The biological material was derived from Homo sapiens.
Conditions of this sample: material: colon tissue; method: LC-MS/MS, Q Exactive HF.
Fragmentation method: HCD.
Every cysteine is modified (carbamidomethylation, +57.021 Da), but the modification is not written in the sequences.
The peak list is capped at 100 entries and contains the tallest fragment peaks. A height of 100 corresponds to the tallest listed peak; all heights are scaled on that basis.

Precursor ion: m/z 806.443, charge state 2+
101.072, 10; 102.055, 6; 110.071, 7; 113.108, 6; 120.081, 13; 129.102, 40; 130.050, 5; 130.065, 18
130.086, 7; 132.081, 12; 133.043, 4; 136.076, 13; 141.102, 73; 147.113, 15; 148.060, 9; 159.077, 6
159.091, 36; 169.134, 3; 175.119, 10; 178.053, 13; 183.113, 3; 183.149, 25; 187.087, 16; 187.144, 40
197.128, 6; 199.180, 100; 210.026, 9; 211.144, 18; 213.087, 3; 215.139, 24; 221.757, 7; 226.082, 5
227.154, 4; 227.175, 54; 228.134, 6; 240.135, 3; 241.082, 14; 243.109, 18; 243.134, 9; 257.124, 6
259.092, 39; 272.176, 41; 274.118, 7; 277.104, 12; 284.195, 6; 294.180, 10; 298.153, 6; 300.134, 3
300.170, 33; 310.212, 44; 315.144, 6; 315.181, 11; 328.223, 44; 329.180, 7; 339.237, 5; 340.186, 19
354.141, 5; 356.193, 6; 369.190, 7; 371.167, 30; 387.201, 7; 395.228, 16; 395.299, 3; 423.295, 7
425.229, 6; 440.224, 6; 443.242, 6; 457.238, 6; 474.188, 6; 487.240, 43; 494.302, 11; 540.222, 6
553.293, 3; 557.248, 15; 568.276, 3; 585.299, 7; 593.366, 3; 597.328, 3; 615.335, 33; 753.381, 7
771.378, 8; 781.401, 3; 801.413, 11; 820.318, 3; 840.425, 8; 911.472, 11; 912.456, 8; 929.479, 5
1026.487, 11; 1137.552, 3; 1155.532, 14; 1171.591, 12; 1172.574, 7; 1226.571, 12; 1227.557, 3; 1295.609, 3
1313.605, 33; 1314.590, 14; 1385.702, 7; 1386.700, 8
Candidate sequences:
  LITINQQWKPIEE	high
Modifications: none | Bond coverage: 8 of 12 | From protein: Normal mucosa of esophagus-specific gene 1 protein (NMES1, Q9C002) | Position in protein: 62-74 | Taxon: Homo sapiens
Ions assigned:
  148.060 y1 +E
  277.104 y2 +E
  487.240 y4 +PI
  615.335 y5 +K
  801.413 y6 +W
  929.479 y7 +Q
  1385.702 y11
  227.175 b2 +LI
  328.223 b3 +T
  130.050 y1-H2O
  259.092 y2-H2O
  597.328 y5-H2O
  911.472 y7-H2O
  912.456 y7-NH3
  310.212 b3-H2O
  423.295 b4-H2O
  199.180 a2
  329.180 TIN internal
  339.237 KPI internal
  340.186 PIE internal
  356.193 INQ internal
  371.167 NQQ internal
  443.242 QWK internal
  457.238 TINQ internal
  557.248 NQQW internal
  101.072 immonium Q
  102.055 immonium E
  159.091 immonium W
  1386.700 y11 M+1